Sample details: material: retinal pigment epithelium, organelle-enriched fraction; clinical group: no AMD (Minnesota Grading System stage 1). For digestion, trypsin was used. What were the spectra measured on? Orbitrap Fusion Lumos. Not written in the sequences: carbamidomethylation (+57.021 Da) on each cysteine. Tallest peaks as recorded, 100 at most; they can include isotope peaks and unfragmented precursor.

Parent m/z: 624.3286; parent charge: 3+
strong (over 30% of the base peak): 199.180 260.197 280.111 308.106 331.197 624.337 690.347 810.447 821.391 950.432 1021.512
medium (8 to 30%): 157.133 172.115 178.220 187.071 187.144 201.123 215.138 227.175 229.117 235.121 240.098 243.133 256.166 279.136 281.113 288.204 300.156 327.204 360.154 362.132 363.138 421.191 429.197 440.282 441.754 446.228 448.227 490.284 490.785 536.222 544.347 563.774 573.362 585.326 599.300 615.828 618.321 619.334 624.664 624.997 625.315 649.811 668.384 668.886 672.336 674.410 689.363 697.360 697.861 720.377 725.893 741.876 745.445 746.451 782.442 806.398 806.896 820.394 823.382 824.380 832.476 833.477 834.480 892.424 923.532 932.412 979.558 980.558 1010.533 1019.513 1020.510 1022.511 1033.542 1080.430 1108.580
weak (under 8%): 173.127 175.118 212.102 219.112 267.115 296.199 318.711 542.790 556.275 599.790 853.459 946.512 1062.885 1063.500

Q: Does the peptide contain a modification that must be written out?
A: No, nothing to report.

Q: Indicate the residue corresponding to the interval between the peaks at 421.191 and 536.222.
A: Subtraction gives 115.031, which matches the residue mass of aspartate (D) (115.027).

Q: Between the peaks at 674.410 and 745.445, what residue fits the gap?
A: Between the peaks lies a gap of 71.035, matching alanine (A), for which the residue mass is 71.037.

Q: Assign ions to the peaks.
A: 260.197 (y2 +IK) | 573.362 (y5 +IAE) | 674.410 (y6 +T) | 745.445 (y7 +A) | 441.754 (y8(2+) +H) | 979.558 (y9 +P) | 490.284 (y9(2+)) | 668.384 (y12(2+) +KVE) | 725.893 (y13(2+) +D) | 782.442 (y14(2+) +L) | 308.106 (b2 +CF) | 421.191 (b3 +L) | 536.222 (b4 +D) | 892.424 (b7 +KVE) | 563.774 (b9(2+) +PH) | 599.300 (b10(2+) +A) | 649.811 (b11(2+) +T) | 741.876 (b13(2+) +IA) | 806.398 (b14(2+) +E) | 697.360 (b12-18(2+)) | 280.111 (a2) | 618.321 (precursor-18(3+)) | 281.113 (a2 isotope) | 490.785 (y9(2+) isotope) | 668.886 (y12(2+) isotope) | 697.861 (b12-18(2+) isotope) | 746.451 (y7 isotope) | 806.896 (b14(2+) isotope) | 980.558 (y9 isotope)

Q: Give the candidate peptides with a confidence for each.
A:
  CFLDKVEPHATIAEIK, 99%